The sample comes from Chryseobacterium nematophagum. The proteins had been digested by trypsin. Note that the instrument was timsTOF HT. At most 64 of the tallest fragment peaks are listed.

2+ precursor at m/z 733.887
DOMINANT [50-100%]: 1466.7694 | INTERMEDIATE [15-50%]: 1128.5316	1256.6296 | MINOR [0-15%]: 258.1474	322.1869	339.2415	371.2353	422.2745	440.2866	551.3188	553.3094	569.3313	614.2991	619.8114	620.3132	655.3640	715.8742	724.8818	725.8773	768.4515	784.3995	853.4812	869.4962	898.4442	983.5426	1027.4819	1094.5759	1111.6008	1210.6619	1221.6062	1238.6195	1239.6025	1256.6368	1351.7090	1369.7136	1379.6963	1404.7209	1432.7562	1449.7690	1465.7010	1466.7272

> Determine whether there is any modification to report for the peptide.
No modifications to list.

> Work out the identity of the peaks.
{"y2": 322.1869, "b3": 339.2415, "b4-H2O": 422.2745, "b4": 440.2866, "b5-H2O": 551.3188, "b5": 569.3313, "y4": 614.2991, "y10-H2O²⁺": 619.8114, "y10-NH3²⁺": 620.3132, "p-H2O²⁺": 724.8818, "y6": 784.3995, "b8": 853.4812, "y7": 898.4442, "y8": 1027.4819, "y9": 1128.5316, "y10-H2O": 1238.6195, "y10-NH3": 1239.6025, "y10": 1256.6296, "y11-H2O": 1351.7090, "y11": 1369.7136, "p": 1466.7694}

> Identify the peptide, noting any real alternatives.
#1 PLKTENGIYEFR, 0.99

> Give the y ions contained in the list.
y2, y4, y6, y7, y8, y9, y10 and y11.

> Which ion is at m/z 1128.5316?
The signal at m/z 1128.5316 corresponds to y9, namely the last 9 residues (TENGIYEFR), charge 1+.